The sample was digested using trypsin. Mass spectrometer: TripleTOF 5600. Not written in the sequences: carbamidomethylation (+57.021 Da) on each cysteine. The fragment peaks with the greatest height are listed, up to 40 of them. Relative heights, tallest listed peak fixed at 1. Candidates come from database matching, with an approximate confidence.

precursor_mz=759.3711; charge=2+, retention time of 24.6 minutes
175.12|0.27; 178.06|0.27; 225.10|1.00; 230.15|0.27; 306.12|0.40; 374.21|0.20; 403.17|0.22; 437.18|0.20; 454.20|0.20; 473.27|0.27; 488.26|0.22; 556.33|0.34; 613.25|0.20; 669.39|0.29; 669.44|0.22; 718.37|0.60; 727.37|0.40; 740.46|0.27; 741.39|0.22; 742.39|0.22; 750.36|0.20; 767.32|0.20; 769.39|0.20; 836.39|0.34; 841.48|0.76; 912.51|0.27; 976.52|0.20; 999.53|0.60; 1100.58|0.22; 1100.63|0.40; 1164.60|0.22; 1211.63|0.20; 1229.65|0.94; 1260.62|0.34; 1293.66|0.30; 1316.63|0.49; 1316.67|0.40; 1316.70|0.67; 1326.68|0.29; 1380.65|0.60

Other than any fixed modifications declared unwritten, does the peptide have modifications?
Yes, report oxidation on M10.

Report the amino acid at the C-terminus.
It is arginine (R).

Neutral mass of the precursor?
1516.728 Da, obtained as 2 × (m/z − 1.00728).

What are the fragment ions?
y1 +R: 175.12
y4 +AAG: 374.21
y10: 976.52
y12 +TS: 1164.60
y13 +E: 1293.66
y14 +S: 1380.65
b2 +HS: 225.10
b6: 613.25
y9-64: 841.48
y13-64: 1229.65
y14-64: 1316.67
b4-18: 437.18
b8-18: 767.32
parent-64(2+): 727.37
parent-18(2+): 750.36

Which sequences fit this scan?
HSETSATALM[+15.9949]VAAGR (99%)

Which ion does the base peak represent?
m/z: 225.10 | Ion: b2 | Description: the first 2 residues (HS), charge 1+

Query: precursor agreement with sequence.
With a calculated m/z of 759.3725, the error comes to -1.8 ppm.

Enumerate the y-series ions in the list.
y1, y4, y10, y12, y13 and y14.

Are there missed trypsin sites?
No, none.